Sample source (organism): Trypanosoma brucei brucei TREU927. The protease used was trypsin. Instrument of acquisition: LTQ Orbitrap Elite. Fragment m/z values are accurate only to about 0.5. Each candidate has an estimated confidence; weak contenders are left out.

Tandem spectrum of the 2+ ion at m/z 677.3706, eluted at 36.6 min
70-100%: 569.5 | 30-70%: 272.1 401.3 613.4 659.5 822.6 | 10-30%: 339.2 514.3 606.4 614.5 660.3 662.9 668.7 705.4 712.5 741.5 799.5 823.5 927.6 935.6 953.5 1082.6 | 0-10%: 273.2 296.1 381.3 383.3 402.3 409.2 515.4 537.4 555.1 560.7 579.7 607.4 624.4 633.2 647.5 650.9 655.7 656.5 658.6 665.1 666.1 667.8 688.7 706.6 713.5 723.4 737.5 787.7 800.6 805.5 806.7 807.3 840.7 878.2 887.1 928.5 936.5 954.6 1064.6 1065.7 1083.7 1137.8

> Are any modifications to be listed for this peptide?
None.

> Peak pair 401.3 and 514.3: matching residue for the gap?
Taking the difference yields 113.0, in agreement with leucine or isoleucine (L/I), residue mass 113.1.

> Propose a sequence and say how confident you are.
ESPIQSVVLEPR
Chance of being right: 0.99

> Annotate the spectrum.
m/z 272.1: y2
m/z 296.1: b3-H2O
m/z 383.3: y3-H2O
m/z 401.3: y3
m/z 402.3: y3 iso1
m/z 409.2: b4-H2O
m/z 514.3: y4
m/z 515.4: y4 iso1
m/z 537.4: b5-H2O
m/z 569.5: y10 2+
m/z 613.4: y5
m/z 614.5: y5 iso1
m/z 624.4: b6-H2O
m/z 668.7: precursor-H2O 2+
m/z 712.5: y6
m/z 723.4: b7-H2O
m/z 741.5: b7
m/z 799.5: y7
m/z 800.6: y7 iso1
m/z 822.6: b8-H2O
m/z 823.5: b8-H2O iso1
m/z 840.7: b8
m/z 927.6: y8
m/z 928.5: y8 iso1
m/z 935.6: b9-H2O
m/z 953.5: b9
m/z 954.6: b9 iso1
m/z 1064.6: b10-H2O
m/z 1082.6: b10
m/z 1083.7: b10 iso1
m/z 1137.8: y10

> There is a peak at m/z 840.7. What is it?
m/z 840.7 = b8; the first 8 residues (ESPIQSVV), charge 1+.

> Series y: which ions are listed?
y2, y3, y4, y5, y6, y7, y8 and y10.